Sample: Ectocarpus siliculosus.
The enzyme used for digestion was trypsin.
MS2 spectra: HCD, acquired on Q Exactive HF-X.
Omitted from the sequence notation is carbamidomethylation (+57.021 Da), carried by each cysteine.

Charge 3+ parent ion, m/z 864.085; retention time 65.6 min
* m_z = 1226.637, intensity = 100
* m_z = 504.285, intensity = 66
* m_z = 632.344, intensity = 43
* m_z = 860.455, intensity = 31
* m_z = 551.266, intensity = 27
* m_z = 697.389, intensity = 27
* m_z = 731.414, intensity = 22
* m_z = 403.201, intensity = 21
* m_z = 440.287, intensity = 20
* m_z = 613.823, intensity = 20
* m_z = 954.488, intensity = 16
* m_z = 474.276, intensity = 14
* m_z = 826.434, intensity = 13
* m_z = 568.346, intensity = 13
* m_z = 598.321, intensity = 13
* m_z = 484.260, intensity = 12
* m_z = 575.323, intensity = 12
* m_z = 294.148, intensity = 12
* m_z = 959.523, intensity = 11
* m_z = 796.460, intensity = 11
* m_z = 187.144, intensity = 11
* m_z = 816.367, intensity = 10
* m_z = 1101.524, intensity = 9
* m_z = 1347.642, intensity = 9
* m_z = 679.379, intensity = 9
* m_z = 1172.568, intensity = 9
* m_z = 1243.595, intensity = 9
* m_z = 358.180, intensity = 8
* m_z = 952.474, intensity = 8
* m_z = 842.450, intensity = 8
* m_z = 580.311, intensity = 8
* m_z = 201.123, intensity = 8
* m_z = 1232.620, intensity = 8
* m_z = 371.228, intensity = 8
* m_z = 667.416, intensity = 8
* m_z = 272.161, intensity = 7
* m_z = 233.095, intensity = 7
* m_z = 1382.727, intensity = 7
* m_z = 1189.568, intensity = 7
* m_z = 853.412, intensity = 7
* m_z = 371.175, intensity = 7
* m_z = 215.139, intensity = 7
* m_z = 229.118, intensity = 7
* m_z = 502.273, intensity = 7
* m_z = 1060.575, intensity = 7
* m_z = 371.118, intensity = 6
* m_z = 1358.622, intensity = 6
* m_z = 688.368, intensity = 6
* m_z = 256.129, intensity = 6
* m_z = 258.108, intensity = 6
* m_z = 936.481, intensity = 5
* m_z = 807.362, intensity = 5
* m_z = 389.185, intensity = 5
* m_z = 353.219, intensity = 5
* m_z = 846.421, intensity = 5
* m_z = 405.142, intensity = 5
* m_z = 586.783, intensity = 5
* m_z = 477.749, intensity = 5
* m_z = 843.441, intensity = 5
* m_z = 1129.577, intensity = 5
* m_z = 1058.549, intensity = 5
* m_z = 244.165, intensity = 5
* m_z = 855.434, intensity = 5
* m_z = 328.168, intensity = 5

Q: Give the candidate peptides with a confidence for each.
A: APSAGTLVEQM(+15.99)AADGDTVEVGAPLM(+15.99)K
Reliability: 0.95

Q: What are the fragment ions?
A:
m/z 187.144: int TL-CO
m/z 201.123: int TV
m/z 215.139: int TL
m/z 229.118: int VE
m/z 256.129: b(3)
m/z 258.108: int EQ
m/z 272.161: int GTL
m/z 294.148: y(2)
m/z 358.180: int PLM(+15.99)
m/z 371.228: int GTLV
m/z 405.142: int EQM(+15.99)
m/z 440.287: y(4)-CH4SO
m/z 504.285: y(4)
m/z 568.346: y(6)-CH4SO
m/z 575.323: y(5)
m/z 580.311: b(7)-H2O
m/z 598.321: b(7)
m/z 632.344: y(6)
m/z 667.416: y(7)-CH4SO
m/z 679.379: b(8)-H2O
m/z 697.389: b(8)
m/z 731.414: y(7)
m/z 796.460: y(8)-CH4SO
m/z 826.434: b(9)
m/z 842.450: y(8)-H2O
m/z 860.455: y(8)
m/z 936.481: b(10)-H2O
m/z 954.488: b(10)
m/z 959.523: y(9)
m/z 1060.575: y(10)
m/z 1101.524: b(11)
m/z 1172.568: b(12)
m/z 1232.620: y(12)
m/z 1243.595: b(13)
m/z 1347.642: y(13)
m/z 1358.622: b(14)